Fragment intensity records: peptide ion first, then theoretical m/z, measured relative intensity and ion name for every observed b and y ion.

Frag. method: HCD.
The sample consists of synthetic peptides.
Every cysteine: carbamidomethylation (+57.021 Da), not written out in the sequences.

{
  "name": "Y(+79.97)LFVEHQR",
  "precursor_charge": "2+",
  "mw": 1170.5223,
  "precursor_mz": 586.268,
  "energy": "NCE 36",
  "mz": [175.12, 285.14, 303.18, 334.68, 357.12, 408.21, 440.24, 464.75, 504.19, 569.28, 668.35, 815.42, 928.50],
  "y": [22, 2, 20, 11, 51, 27, 61, 6, 11, 100, 88, 93, 5],
  "ion": ["y1", "y4²⁺", "y2", "y5²⁺", "b2", "y6²⁺", "y3", "y7²⁺", "b3", "y4", "y5", "y6", "y7"]
}

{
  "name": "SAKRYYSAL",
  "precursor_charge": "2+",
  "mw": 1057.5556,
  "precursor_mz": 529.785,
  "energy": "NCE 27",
  "mz": [132.10, 159.08, 203.14, 290.17, 385.20, 428.72, 443.27, 464.24, 606.34, 769.40, 772.40, 856.43, 900.49, 927.47],
  "y": [72, 39, 56, 11, 13, 28, 10, 100, 18, 70, 17, 55, 11, 70],
  "ion": ["y1", "b2", "y2", "y3", "b6²⁺", "b7²⁺", "b4", "b8²⁺", "b5", "b6", "y6", "b7", "y7", "b8"]
}

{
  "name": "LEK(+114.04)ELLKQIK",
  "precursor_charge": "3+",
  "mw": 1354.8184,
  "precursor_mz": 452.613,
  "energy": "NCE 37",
  "mz": [147.11, 243.13, 260.20, 315.22, 371.76, 388.26, 436.28, 485.27, 516.35, 557.35, 614.31, 621.87, 629.43, 727.40, 742.52, 871.56],
  "y": [76, 46, 41, 4, 4, 44, 3, 20, 100, 18, 8, 10, 66, 9, 66, 69],
  "ion": ["y1", "b2", "y2", "y5²⁺", "y6²⁺", "y3", "y7²⁺", "b3", "y4", "y8²⁺", "b4", "y9²⁺", "y5", "b5", "y6", "y7"]
}

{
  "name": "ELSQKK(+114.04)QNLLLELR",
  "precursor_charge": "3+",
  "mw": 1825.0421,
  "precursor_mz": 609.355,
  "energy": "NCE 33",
  "mz": [175.12, 243.13, 265.67, 288.20, 330.17, 417.25, 530.33, 586.32, 620.87, 643.41, 684.92, 748.95, 756.50, 792.47, 828.46, 870.54, 998.60, 1240.74],
  "y": [12, 15, 2, 40, 2, 24, 77, 6, 5, 100, 21, 3, 31, 47, 5, 30, 20, 12],
  "ion": ["y1", "b2", "y4²⁺", "y2", "b3", "y3", "y4", "b5", "y9²⁺", "y5", "y10²⁺", "y11²⁺", "y6", "y12²⁺", "b6", "y7", "y8", "y9"]
}

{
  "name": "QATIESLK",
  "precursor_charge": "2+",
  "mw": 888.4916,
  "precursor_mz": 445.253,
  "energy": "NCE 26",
  "mz": [147.11, 200.10, 260.20, 295.18, 301.15, 345.71, 347.23, 476.27, 589.36, 690.40, 743.39, 761.44],
  "y": [25, 7, 9, 4, 2, 12, 40, 100, 36, 52, 2, 13],
  "ion": ["y1", "b2", "y2", "y5²⁺", "b3", "y6²⁺", "y3", "y4", "y5", "y6", "b7", "y7"]
}

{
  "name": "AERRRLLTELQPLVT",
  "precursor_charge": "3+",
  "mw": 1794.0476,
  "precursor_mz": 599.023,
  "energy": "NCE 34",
  "mz": [120.07, 219.13, 357.19, 429.27, 563.33, 619.87, 670.41, 683.90, 732.43, 788.97, 838.50],
  "y": [14, 12, 1, 3, 16, 27, 6, 100, 7, 22, 2],
  "ion": ["y1", "y2", "b3", "y4", "b9²⁺", "b10²⁺", "y6", "b11²⁺", "b12²⁺", "b13²⁺", "b14²⁺"]
}